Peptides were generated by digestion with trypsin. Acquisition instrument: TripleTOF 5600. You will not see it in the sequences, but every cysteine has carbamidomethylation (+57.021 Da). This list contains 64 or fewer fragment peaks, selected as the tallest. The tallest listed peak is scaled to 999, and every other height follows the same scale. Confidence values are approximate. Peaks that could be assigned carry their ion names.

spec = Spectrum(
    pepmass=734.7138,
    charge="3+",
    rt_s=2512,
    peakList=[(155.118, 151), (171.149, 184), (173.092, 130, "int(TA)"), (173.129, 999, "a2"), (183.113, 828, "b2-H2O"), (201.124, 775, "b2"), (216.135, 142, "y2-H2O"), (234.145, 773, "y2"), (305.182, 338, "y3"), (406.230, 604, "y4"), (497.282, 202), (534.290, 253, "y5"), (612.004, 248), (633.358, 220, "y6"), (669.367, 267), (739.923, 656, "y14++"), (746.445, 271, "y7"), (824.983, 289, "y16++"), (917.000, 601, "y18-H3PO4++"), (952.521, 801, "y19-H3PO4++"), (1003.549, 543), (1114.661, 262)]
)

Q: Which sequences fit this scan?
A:
- VTADS(+79.97)GIHARPATVLVQTASK | 0.99